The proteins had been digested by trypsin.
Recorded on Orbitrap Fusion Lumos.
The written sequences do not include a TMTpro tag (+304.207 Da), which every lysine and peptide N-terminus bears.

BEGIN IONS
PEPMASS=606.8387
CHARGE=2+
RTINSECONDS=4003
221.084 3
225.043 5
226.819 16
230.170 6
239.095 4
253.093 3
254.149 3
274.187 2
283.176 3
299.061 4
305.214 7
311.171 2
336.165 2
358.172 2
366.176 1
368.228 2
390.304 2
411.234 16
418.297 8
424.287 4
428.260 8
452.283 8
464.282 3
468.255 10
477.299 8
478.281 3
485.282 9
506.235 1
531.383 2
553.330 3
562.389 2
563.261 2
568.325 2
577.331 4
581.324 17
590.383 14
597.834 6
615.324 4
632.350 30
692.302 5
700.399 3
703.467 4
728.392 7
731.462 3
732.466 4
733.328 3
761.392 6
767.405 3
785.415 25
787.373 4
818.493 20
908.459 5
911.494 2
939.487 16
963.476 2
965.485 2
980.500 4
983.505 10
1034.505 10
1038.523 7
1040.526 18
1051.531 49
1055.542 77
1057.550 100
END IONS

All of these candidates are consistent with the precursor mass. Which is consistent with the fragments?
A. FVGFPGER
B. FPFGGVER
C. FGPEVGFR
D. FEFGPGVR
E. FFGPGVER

D, namely FEFGPGVR.

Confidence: very strong
Fragment ions:
ion	m/z
y2	274.187
y4	428.260
y5	485.282
y6	632.350
y7	761.392
b1	452.283
b2	581.324
b3	728.392
b4	785.415
b6	939.487
y4-NH3	411.234
y5-NH3	468.255
y6-NH3	615.324
b4-H2O	767.405
a1	424.287
a2	553.330
a3	700.399
a6	911.494
prec-H2O++	597.834
int(PGV)	254.149
int(GPGV)	311.171
intact tag	305.214